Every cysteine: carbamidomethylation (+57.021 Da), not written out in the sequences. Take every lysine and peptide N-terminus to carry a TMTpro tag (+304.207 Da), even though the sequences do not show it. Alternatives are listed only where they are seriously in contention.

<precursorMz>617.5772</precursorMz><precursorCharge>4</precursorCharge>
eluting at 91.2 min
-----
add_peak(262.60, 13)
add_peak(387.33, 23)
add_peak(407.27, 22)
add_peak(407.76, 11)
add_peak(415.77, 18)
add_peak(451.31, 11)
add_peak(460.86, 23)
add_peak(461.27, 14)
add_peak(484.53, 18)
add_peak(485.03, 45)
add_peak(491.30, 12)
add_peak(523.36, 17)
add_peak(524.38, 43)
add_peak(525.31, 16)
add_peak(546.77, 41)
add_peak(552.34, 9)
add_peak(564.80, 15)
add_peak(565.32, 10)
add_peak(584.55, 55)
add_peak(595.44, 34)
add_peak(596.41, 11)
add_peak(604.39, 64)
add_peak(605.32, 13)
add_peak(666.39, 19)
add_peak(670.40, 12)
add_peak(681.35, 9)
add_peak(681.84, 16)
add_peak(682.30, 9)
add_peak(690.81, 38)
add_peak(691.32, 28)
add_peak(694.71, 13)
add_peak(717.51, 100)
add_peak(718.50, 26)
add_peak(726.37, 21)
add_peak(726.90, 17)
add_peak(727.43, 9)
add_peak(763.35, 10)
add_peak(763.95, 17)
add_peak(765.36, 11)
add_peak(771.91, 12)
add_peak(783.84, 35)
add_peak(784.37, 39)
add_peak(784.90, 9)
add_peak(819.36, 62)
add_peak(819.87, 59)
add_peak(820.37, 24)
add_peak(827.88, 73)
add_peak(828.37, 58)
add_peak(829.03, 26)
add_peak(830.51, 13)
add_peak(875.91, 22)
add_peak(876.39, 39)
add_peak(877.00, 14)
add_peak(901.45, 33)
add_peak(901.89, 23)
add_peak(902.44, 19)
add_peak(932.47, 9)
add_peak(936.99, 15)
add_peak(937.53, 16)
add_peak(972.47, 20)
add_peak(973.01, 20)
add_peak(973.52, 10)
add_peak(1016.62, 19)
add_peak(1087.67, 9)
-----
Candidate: EGLLLADAHDGEEFAAHVLR (near certain)
Error: -1.2 ppm
Share of listed intensity explained: 56%
Bond coverage: 14 of 19
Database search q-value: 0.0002
Protein match: Trehalose synthase (KY5_0700, A0A291Q2I5)
Organism: Streptomyces formicae
Order not fixed by the main ion series: E1-G2, H9-D10, G11-E12, V18-R20
What each peak is:
-----
add_peak(262.60, 13) [none]
add_peak(387.33, 23) [y3]
add_peak(407.27, 22) [none]
add_peak(407.76, 11) [none]
add_peak(415.77, 18) [none]
add_peak(451.31, 11) [none]
add_peak(460.86, 23) [none]
add_peak(461.27, 14) [none]
add_peak(484.53, 18) [none]
add_peak(485.03, 45) [none]
add_peak(491.30, 12) [b2]
add_peak(523.36, 17) [none]
add_peak(524.38, 43) [y4]
add_peak(525.31, 16) [y4 isotope]
add_peak(546.77, 41) [y15+++]
add_peak(552.34, 9) [none]
add_peak(564.80, 15) [y10++]
add_peak(565.32, 10) [none]
add_peak(584.55, 55) [y16+++]
add_peak(595.44, 34) [y5]
add_peak(596.41, 11) [y5 isotope]
add_peak(604.39, 64) [b3]
add_peak(605.32, 13) [b3 isotope]
add_peak(666.39, 19) [y6]
add_peak(670.40, 12) [b10++]
add_peak(681.35, 9) [none]
add_peak(681.84, 16) [none]
add_peak(682.30, 9) [none]
add_peak(690.81, 38) [y12++]
add_peak(691.32, 28) [none]
add_peak(694.71, 13) [none]
add_peak(717.51, 100) [b4]
add_peak(718.50, 26) [b4 isotope]
add_peak(726.37, 21) [y13++]
add_peak(726.90, 17) [none]
add_peak(727.43, 9) [none]
add_peak(763.35, 10) [b12++]
add_peak(763.95, 17) [none]
add_peak(765.36, 11) [none]
add_peak(771.91, 12) [none]
add_peak(783.84, 35) [none]
add_peak(784.37, 39) [y14++]
add_peak(784.90, 9) [none]
add_peak(819.36, 62) [y15++]
add_peak(819.87, 59) [none]
add_peak(820.37, 24) [none]
add_peak(827.88, 73) [b13++]
add_peak(828.37, 58) [none]
add_peak(829.03, 26) [none]
add_peak(830.51, 13) [b5]
add_peak(875.91, 22) [none]
add_peak(876.39, 39) [y16++]
add_peak(877.00, 14) [none]
add_peak(901.45, 33) [b14++]
add_peak(901.89, 23) [none]
add_peak(902.44, 19) [none]
add_peak(932.47, 9) [y17++]
add_peak(936.99, 15) [b15++]
add_peak(937.53, 16) [none]
add_peak(972.47, 20) [b16++]
add_peak(973.01, 20) [none]
add_peak(973.52, 10) [none]
add_peak(1016.62, 19) [b7]
add_peak(1087.67, 9) [b8]
-----

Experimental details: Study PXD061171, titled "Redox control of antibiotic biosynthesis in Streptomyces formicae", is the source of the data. The sample originates from Streptomyces formicae. Digestion: trypsin. Note that the data were acquired on Orbitrap Eclipse with CID fragmentation. Expect fragment mass errors of up to 0.5 m/z.